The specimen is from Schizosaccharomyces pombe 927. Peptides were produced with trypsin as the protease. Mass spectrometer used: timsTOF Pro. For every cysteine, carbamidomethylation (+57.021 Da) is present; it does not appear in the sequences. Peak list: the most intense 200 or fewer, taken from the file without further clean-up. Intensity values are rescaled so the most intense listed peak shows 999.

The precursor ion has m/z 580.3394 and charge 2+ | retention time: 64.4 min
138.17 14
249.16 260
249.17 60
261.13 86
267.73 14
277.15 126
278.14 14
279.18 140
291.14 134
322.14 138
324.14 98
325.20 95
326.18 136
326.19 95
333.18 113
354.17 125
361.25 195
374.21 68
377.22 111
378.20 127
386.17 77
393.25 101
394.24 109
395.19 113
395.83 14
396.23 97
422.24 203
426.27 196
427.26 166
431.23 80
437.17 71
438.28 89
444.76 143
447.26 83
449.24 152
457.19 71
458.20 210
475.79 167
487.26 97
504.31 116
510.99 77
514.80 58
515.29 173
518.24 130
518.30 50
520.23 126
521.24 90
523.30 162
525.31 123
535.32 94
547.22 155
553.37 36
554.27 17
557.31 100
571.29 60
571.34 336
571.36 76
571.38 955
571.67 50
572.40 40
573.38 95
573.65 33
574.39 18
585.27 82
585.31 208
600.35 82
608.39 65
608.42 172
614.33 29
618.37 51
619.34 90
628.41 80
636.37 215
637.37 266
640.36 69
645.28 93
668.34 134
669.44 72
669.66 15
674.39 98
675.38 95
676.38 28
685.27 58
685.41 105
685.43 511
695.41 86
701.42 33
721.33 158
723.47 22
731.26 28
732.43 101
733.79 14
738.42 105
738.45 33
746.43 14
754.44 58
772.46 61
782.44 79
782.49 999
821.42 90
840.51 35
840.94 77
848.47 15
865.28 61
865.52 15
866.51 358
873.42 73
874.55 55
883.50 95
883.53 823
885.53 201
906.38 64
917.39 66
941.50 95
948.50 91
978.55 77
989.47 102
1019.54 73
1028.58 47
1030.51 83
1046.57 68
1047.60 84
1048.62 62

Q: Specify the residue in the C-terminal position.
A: K, that is, lysine.

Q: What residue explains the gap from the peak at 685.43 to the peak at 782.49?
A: Between the peaks lies a gap of 97.06, matching proline (P), for which the residue mass is 97.05.

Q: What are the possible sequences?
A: LYTPNPLLTK
Probability: 99%
Could also be: none close

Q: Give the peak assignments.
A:
249.16	a2
277.15	b2
361.25	y3
378.20	b3
422.24	internal PNPL
514.80	y9-H2O 2+
515.29	y9-NH3 2+
535.32	internal PNPLL
553.37	y5-H2O
571.29	b5-H2O
571.34	prec-H2O 2+
571.38	y5
668.34	b6-H2O
685.43	y6
782.49	y7
865.52	y8-H2O
866.51	y8-NH3
883.53	y8
1028.58	y9-H2O
1046.57	y9

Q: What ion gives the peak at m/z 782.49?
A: m/z 782.49 represents y7, namely the last 7 residues (PNPLLTK), charge 1+.

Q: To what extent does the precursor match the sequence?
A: The expected m/z is 580.3397, making the error -0.5 ppm.

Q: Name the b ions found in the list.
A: b2 and b3.

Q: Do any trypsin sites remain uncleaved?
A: No.